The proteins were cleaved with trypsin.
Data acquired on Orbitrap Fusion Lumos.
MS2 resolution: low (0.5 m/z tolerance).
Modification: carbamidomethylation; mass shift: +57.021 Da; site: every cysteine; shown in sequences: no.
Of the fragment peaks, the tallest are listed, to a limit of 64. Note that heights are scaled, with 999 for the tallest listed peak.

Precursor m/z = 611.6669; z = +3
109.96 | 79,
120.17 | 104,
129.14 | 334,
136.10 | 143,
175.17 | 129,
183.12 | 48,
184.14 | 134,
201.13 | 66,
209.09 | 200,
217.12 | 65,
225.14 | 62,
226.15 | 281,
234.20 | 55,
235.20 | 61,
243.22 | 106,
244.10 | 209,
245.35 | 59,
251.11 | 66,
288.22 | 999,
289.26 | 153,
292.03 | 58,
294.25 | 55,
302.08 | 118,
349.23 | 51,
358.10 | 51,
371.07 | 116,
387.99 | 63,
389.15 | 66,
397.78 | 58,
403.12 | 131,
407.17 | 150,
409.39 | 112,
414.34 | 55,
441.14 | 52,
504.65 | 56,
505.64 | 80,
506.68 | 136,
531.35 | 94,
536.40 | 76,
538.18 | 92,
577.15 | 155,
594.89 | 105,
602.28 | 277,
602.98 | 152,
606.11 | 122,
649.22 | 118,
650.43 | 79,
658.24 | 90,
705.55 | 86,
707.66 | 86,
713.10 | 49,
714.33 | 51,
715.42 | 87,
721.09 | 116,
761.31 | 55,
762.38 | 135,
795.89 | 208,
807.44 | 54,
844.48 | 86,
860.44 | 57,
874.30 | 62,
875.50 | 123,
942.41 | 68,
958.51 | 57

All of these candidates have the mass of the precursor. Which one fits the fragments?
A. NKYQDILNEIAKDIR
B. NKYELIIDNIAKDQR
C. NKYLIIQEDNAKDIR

Result: A, NKYQDILNEIAKDIR. How many b and y ions match? 19 for A, 9 for B and 12 for C.

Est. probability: 99%
Annotation: 136.10 immonium Y | 175.17 y1 | 225.14 b2-18 | 226.15 b2-17 | 243.22 b2 | 288.22 y2 | 389.15 b3-17 | 403.12 y3 | 531.35 y4 | 536.40 y9(2+) | 602.28 y5 | 649.22 b5 | 705.55 y12-18(2+) | 714.33 y12(2+) | 715.42 y6 | 762.38 b6 | 795.89 y13(2+) | 844.48 y7 | 875.50 b7 | 958.51 y8